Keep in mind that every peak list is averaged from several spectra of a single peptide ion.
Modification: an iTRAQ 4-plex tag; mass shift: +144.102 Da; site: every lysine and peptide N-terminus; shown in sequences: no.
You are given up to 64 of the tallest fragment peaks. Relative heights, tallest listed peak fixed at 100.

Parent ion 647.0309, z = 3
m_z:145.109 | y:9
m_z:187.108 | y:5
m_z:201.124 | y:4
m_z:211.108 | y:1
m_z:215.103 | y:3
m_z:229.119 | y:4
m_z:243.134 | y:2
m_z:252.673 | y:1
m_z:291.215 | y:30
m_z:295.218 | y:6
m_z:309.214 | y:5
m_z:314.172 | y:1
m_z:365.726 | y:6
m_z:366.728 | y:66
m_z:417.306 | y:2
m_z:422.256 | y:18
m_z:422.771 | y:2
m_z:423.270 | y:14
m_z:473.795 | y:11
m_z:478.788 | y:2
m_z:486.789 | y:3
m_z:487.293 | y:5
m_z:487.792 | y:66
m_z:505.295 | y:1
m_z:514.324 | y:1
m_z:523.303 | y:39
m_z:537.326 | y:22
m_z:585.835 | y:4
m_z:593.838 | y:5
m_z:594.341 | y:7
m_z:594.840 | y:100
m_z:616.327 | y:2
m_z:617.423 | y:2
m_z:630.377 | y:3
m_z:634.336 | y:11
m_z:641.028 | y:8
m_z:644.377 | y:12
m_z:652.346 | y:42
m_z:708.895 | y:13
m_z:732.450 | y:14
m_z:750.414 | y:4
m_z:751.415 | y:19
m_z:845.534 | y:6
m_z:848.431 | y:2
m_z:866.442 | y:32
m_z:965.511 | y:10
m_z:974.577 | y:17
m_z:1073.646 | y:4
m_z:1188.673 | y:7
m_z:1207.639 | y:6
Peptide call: KSLDLEVDVETMK - 99%
PTMs: only the fixed ones; Monoisotopic mass: 1938.0709 Da; Cleavages seen: 12 of 12; Source protein: High molecular weight rhoptry protein 3 (RhopH3, Q8I395); Organism: Plasmodium falciparum
Identified fragments: 291.215: y(1) +K; 422.256: y(2) +M; 523.303: y(3) +T; 652.346: y(4) +E; 751.415: y(5) +V; 866.442: y(6) +D; 965.511: y(7) +V; 1207.639: y(9) +LE; 417.306: b(1) +K; 252.673: b(2)^2 +S; 617.423: b(3) +L; 309.214: b(3)^2; 732.450: b(4) +D; 366.728: b(4)^2; 845.534: b(5) +L; 423.270: b(5)^2; 974.577: b(6) +E; 487.792: b(6)^2; 1073.646: b(7) +V; 537.326: b(7)^2; 1188.673: b(8) +D; 594.840: b(8)^2; 644.377: b(9)^2 +V; 708.895: b(10)^2 +E; 505.295: y(3)-18; 634.336: y(4)-18; 848.431: y(6)-18; 478.788: b(6)-18^2; 585.835: b(8)-18^2; 750.414: b(11)-18^2; 641.028: parent-18^3; 187.108: int VD-28; 201.124: int SL; 215.103: int VD; 229.119: int LD; 243.134: int LE; 314.172: int VDV; 145.109: cleaved tag

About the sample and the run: Origin (species): Plasmodium falciparum. Fragmentation used: HCD.